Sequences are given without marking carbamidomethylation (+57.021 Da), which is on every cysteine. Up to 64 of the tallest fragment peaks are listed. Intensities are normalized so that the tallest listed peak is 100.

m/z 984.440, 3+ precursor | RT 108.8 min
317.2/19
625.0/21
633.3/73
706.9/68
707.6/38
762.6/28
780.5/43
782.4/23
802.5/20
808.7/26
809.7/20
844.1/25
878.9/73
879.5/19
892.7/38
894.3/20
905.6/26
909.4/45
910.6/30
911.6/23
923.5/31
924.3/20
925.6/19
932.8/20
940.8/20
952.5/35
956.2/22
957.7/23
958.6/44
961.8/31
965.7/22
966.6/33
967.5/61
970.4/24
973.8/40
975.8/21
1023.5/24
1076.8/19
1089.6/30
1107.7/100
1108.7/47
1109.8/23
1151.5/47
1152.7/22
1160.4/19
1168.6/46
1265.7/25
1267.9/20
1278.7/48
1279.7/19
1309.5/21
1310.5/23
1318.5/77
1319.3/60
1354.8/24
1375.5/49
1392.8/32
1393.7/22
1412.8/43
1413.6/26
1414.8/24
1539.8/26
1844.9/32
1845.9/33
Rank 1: unknown

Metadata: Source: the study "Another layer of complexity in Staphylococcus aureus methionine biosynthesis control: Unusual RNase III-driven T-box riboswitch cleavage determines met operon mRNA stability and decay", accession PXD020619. Derived from Staphylococcus aureus subsp. aureus str. Newman. Recorded for this sample: strain: Newman; material: cells; medium: chemically defined medium without methionine; treatment: methionine addition after methionine deprivation; dose: 10 mM methionine; time: 60 min after methionine addition; method: Orbitrap Elite, label-free. Digestion enzyme: trypsin. Fragmentation: CID. MS2 resolution: low (0.5 m/z tolerance).